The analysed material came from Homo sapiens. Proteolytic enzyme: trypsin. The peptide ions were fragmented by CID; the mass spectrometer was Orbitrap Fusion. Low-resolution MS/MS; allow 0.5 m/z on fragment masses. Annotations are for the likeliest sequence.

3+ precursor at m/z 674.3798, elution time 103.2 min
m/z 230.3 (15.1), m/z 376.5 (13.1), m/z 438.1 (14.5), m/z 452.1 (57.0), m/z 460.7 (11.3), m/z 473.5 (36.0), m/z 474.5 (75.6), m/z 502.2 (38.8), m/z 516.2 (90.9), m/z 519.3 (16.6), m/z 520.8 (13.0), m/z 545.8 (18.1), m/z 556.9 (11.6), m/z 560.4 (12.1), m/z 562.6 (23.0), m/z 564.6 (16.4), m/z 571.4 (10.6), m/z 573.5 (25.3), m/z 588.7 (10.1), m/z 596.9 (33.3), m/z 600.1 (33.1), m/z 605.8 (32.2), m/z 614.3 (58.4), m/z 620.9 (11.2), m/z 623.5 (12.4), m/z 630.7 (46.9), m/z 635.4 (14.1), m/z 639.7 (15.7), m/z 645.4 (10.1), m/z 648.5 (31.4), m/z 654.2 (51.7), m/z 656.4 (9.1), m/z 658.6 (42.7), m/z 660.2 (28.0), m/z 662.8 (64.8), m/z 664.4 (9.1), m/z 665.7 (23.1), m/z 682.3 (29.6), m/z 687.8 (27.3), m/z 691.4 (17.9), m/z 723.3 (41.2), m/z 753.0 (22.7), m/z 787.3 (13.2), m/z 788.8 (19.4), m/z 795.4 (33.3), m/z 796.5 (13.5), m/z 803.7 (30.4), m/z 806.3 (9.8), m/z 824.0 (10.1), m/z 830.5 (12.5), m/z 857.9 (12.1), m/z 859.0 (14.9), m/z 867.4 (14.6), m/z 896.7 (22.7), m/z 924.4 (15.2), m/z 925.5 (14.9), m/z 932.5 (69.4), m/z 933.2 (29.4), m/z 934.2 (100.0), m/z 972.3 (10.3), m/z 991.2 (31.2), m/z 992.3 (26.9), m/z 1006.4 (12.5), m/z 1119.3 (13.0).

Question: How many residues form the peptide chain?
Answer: The peptide has 14 residues.

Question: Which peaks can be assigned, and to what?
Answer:
  452.1 b4^2
  516.2 b5^2
  560.4 y10^2
  564.6 b6^2
  614.3 b7^2
  648.5 y6
  687.8 b8^2
  723.3 b9^2
  788.8 b10^2
  795.4 y7
  796.5 y7 iso1
  803.7 y12^2
  867.4 b12^2
  924.4 b13^2

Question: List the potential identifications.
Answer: [TMT6plex]-GEK[TMT6plex]EQPVFAMTGLR
Confidence in the match: 0.99
Alternative assignments: none

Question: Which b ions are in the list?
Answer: b4, b5, b6, b7, b8, b9, b10, b12 and b13.

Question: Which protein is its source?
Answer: Acylglycerol kinase, mitochondrial (AGK, Q53H12), residues 197 to 210.